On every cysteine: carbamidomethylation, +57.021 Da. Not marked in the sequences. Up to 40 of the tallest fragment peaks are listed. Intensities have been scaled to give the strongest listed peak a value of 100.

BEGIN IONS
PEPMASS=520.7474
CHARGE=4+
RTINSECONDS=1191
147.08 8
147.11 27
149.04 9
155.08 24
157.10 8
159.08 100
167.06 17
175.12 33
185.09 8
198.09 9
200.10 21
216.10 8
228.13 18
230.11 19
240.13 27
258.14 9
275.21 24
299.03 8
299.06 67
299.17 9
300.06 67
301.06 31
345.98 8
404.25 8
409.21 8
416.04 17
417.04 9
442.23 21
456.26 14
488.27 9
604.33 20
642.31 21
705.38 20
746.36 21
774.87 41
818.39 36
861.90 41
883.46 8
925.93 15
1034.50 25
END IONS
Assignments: y1 147.11, y2 275.21, y3 404.25, y5 604.33, y6 705.38, y9 1034.50, y13^2+ 746.36, y14^2+ 774.87, y15^2+ 818.39, y16^2+ 861.90, y18^2+ 925.93, b2 159.08, b3 230.11, y4-18^2+ 258.14, int(GAS-18) 198.09, int(AAG) 200.10, int(GAS) 216.10
Peptide: SAAGASSGAEEKAEETAEEKK
Estimated probability: 0.99
Modifications: none | Elemental formula: C83H138N24O38 | Calculated mass: 2078.9604 Da | Precursor mass error: +0.1 ppm | Matched intensity: 50% | Cleavages seen: 12 of 20 | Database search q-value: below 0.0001 | Protein: Translation initiation factor IF-3 (infC, Q1DES4) | Position in protein: 210-230 | Organism: Myxococcus xanthus | Precursor neutral mass: 2078.960 Da

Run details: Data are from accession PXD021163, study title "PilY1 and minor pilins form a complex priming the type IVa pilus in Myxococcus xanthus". The material is from Myxococcus xanthus DK 1622. Conditions of this sample: strain: DK1622 derivative. Digestion protease: trypsin. The instrument in this experiment was Q Exactive.